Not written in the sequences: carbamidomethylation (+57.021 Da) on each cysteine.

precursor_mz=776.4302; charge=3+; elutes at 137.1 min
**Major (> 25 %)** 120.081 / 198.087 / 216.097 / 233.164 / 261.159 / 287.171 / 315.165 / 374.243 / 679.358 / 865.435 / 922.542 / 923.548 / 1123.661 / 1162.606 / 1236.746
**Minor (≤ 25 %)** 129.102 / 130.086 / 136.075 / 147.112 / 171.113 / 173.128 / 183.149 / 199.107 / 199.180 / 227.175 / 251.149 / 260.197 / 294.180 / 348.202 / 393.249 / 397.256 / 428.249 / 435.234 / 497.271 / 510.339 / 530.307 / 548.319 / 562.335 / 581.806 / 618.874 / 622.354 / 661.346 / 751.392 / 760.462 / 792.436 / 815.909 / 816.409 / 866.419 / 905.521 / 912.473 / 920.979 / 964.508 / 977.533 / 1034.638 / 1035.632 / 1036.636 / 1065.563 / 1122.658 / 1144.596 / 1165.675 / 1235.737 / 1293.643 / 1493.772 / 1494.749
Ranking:
#1 FLIIPLHSLMPTVNQ[Deamidated]TQVFK | 90%
#2 FLIIPLHSLMPTVN[Deamidated]QTQVFK | 10%
Localization is not certain.
Modifications: deamidation on Q15
Monoisotopic mass: 2326.2759 Da
Mass error: -3.1 ppm
Matched intensity: 62%
Backbone bonds with an ion: 15 of 19
Protein match: ATP-dependent DNA/RNA helicase DHX36 (DHX36, Q9H2U1)
Annotation for the first candidate: 120.08 -> imm F; 129.10 -> y1-H2O+; 130.09 -> y1-NH3+; 147.11 -> y1+; 171.11 -> internal PT-CO; 199.11 -> internal PT; 199.18 -> internal LI-CO; 227.18 -> internal LI; 233.16 -> a2+; 251.15 -> internal LH; 261.16 -> b2+; 294.18 -> y2+; 315.17 -> internal TVN; 348.20 -> internal PLH; 374.24 -> b3+; 393.25 -> y3+; 435.23 -> internal PLHS; 548.32 -> internal PLHSL; 581.81 -> y10++; 622.35 -> y5+; 679.36 -> internal PLHSLM; 751.39 -> y6+; 815.91 -> y14++; 816.41 -> y14++ iso1; 865.44 -> y7+; 912.47 -> y16-NH3++; 920.98 -> y16++; 964.51 -> y8+; 1034.64 -> b9+; 1035.63 -> b9+ iso1; 1065.56 -> y9+; 1144.60 -> y10-H2O+; 1162.61 -> y10+; 1165.68 -> b10+; 1293.64 -> y11+; 1493.77 -> y13+

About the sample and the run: The specimen is from Homo sapiens. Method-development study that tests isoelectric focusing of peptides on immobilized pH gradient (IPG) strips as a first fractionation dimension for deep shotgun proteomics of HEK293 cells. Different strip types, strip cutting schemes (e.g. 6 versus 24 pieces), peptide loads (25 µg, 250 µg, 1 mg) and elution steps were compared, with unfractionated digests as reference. The sample: run type: fraction series; strain: HEK293; material: cells; dose: 1 mg peptide; fraction: 06. Peptides were generated by digestion with trypsin. Fragment ions were generated by HCD.